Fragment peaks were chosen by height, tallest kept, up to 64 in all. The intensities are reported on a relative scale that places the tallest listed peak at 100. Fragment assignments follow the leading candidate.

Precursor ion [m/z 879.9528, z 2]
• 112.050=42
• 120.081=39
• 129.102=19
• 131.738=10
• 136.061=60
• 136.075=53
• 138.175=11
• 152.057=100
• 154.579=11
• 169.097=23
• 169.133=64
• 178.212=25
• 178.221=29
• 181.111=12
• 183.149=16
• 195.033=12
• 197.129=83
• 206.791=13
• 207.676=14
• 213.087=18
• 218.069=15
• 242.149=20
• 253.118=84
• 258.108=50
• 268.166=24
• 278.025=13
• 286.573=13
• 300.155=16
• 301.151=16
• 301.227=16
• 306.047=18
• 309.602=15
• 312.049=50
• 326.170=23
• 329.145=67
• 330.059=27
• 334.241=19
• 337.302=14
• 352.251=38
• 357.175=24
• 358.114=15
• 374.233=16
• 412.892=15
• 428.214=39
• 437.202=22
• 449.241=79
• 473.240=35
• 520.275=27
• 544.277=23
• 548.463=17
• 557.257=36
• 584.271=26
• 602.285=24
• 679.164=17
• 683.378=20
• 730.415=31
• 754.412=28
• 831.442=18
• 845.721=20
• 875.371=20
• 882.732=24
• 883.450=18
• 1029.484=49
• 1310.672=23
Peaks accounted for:
  120.081 imm F
  136.075 imm Y
  242.149 internal AAV
  253.118 y2
  258.108 b3
  268.166 internal APV
  300.155 internal AVE
  301.151 a4
  326.170 internal VEP
  329.145 b4
  357.175 internal DAAV
  428.214 b5
  449.241 y4
  473.240 internal PIDF
  520.275 y5
  557.257 b6
  683.378 internal PIDFPI
  730.415 y7
  1029.484 b10
  1310.672 b13
Best match: ADAAVEPIDFPIAPVYA - near certain, 99%
Mods: none
Chemical formula: C83H123N17O25
Precursor error: +2.0 ppm
Backbone bonds with an ion: 8 of 16
Organism: Homo sapiens

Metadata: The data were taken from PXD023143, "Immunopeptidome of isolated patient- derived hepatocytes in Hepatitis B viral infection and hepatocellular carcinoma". Sampled organism(s): Homo sapiens. Sample preparation did not include digestion with a protease. MS/MS on Orbitrap Fusion Lumos, fragmentation by HCD.